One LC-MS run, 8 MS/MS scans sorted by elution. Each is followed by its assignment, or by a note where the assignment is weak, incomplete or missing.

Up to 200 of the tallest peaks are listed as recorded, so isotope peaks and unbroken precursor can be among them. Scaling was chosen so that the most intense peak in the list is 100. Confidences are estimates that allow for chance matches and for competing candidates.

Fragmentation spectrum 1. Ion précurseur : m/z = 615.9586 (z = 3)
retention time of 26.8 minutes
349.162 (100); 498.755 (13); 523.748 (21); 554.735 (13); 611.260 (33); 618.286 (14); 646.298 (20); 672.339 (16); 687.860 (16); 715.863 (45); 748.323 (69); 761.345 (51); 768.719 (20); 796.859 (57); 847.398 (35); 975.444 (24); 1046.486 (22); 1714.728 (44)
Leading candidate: GPVATEGSTAQVHFDC[+57.0215]R[+14.0157], 0.80; alternatively GPVATEGSTAQVHFD[+14.0157]C[+57.0215]R, 0.05
The site of the modification is ambiguous.
Labelled peaks (best match): y2 (349.162); y8++ (523.748); y4 (611.260); y11++ (646.298); y5 (748.323); y13++ (761.345); y14++ (796.859); y6 (847.398); y7 (975.444); y8 (1046.486)

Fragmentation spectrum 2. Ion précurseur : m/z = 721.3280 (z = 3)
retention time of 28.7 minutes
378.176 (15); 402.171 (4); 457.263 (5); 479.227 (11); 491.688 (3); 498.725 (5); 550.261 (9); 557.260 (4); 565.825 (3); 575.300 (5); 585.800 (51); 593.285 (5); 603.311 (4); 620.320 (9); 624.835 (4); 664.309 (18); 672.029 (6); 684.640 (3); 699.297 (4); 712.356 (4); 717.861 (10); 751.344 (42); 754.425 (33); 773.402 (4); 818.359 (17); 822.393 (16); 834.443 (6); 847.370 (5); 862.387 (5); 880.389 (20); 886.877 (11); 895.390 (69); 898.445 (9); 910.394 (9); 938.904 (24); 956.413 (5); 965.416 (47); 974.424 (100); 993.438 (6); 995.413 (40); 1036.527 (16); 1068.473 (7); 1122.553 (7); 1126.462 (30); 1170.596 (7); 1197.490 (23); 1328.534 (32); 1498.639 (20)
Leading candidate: TIASPGHGIMAMDESNATC[+71.0371]GK, 0.75; alternatively other, 0.25
Labelled peaks: y3 (378.176); y4 (479.227); y5 (550.261); internal-PGHGIM (593.285); y6 (664.309); y7 (751.344); y15++ (818.359); b9 (834.443); y8-H2O (862.387); y8 (880.389); y17-NH3++ (886.877); y17++ (895.390); y18++ (938.904); y19-H2O++ (965.416); y19++ (974.424); y9 (995.413); b11 (1036.527); y10 (1126.462); y11 (1197.490); y12 (1328.534); y14 (1498.639)

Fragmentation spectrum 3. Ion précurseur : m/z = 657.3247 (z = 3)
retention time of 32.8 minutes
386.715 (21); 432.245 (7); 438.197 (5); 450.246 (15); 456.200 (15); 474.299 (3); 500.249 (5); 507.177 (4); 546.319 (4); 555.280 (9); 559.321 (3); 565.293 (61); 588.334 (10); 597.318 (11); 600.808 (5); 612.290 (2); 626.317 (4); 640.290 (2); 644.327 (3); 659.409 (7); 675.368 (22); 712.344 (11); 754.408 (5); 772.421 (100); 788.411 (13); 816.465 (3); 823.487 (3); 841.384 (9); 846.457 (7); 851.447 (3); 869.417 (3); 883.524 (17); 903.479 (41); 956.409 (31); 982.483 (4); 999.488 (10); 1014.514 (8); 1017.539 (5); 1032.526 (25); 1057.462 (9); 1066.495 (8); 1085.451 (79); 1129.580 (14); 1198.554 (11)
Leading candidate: HNVVFDEDEIPSGVDVAK, 0.99
Bonds covered: 10 of 17 | Specificity: one end was not made by the enzyme
Labelled peaks: y8++ (386.715); y4 (432.245); b4 (450.246); internal-PSGVDV (555.280); y11++ (565.293); y6 (588.334); b5 (597.318); y7 (675.368); b6 (712.344); y8-H2O (754.408); y8 (772.421); b7 (841.384); b8 (956.409); a9 (1057.462); b9 (1085.451); y11 (1129.580); b10 (1198.554)

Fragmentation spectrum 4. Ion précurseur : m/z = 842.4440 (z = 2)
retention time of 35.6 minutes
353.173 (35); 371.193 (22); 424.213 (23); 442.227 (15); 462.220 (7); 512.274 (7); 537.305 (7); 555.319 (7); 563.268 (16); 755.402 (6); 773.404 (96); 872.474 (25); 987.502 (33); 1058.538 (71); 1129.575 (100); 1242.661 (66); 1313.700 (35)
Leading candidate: EQLALAADVPLTAES[+27.9949]K, 0.80; alternatively other, 0.20
Labelled peaks: b3 (371.193); b4 (442.227); y4 (462.220); internal-PLTAE (512.274); b5-H2O (537.305); b5 (555.319); y5 (563.268); y7-H2O (755.402); y7 (773.404); y8 (872.474); y9 (987.502); y10 (1058.538); y11 (1129.575); y12 (1242.661); y13 (1313.700)

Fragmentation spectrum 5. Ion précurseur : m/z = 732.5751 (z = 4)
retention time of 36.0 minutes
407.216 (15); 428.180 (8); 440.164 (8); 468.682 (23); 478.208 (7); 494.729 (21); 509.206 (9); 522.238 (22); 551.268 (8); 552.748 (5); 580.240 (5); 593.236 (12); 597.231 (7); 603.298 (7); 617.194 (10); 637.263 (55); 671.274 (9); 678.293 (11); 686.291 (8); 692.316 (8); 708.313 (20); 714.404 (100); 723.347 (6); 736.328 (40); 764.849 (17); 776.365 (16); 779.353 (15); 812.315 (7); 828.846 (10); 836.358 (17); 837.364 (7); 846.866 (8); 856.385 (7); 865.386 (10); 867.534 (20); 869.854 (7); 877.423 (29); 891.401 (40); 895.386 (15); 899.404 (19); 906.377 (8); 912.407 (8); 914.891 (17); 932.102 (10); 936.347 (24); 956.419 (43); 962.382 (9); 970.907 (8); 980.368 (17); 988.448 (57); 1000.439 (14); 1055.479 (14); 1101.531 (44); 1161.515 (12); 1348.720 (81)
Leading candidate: LPDSFRPSSNPGTGDFEVTYVDDTMR, carrying an aluminium ion in place of three protons (+23.958 Da) at an undetermined site, 0.40; alternatively other, 0.60
Labelled peaks: b7++ (407.216); internal-PGTGD (428.180); y4 (522.238); b10++ (551.268); y5 (637.263); y6 (736.328); b15++ (764.849); y7 (899.404); y24+++ (906.377); b17++ (914.891); y17-NH3++ (962.382); y17++ (970.907); y8 (1000.439); b10 (1101.531)

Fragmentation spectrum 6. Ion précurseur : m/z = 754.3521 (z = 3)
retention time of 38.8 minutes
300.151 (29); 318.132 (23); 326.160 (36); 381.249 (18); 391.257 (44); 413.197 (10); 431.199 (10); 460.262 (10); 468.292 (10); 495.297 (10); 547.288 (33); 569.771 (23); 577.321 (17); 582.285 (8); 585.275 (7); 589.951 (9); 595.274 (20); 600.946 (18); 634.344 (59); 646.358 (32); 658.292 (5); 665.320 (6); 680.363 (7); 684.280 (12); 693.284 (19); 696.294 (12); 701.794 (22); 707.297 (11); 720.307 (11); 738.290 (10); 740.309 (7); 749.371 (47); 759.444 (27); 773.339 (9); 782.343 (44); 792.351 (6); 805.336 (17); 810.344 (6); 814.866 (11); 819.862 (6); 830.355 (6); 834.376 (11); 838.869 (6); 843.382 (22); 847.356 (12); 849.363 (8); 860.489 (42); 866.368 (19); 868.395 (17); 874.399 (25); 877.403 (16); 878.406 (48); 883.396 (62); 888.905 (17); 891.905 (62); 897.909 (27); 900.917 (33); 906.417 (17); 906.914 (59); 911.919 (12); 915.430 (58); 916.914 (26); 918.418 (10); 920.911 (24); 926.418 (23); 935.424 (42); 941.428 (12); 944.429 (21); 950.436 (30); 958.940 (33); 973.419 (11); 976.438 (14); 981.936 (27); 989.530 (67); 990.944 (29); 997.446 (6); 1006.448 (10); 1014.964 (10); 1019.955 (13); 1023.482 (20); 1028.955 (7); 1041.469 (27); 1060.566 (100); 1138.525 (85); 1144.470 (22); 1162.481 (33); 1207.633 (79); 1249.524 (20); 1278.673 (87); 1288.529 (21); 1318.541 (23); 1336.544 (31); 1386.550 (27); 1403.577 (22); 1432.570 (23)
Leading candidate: no confident match

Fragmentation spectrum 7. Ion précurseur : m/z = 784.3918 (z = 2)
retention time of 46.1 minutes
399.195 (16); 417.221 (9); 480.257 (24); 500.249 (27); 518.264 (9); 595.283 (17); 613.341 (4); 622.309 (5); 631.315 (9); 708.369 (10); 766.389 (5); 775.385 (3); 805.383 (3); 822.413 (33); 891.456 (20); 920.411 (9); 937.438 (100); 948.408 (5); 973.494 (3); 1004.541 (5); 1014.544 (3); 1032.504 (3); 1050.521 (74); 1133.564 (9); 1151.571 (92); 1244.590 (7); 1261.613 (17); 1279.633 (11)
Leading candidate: [+27.9949]-LFQTIDNLDYAAR, 0.85; alternatively other, 0.15
Bonds covered: 8 of 12
Labelled peaks: y4 (480.257); b4-H2O (500.249); b4 (518.264); y5 (595.283); b5-H2O (613.341); y11-H2O++ (631.315); y6 (708.369); prec-H2O++ (775.385); y7-NH3 (805.383); y7 (822.413); y8-NH3 (920.411); y8 (937.438); b8 (973.494); y9-H2O (1032.504); y9 (1050.521); y10-H2O (1133.564); y10 (1151.571); y11-H2O (1261.613); y11 (1279.633)

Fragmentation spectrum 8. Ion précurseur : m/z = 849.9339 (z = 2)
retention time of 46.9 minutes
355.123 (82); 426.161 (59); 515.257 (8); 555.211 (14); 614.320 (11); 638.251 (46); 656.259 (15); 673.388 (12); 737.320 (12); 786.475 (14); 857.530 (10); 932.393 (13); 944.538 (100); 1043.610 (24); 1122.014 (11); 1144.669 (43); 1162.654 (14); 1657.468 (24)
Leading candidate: [+27.9949]-YYAETVSALNEVLAK, 0.90
Bonds covered: 7 of 14
Labelled peaks: b2 (355.123); b3 (426.161); b4 (555.211); b5-H2O (638.251); b5 (656.259); y6 (673.388); b6-H2O (737.320); y7 (786.475); y9 (944.538); y10 (1043.610); y11 (1144.669)

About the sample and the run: Organism: Arabidopsis thaliana. The study asks how loss of ABC1 atypical kinases changes the protein composition of chloroplast plastoglobules and thylakoids in Arabidopsis. Wild type and null mutants abc1k1, abc1k3 and abc1k6 were grown on soil, and plastoglobule and thylakoid proteins were separated on two gels (biological replicates). Each lane was cut into gel slices and analysed by label-free LC-MS/MS. Sample conditions: strain: Col-0; time: 2.5 weeks growth; medium: soil, 16 hour photoperiod. Digested with trypsin. Mass spectrometer used: Q Exactive.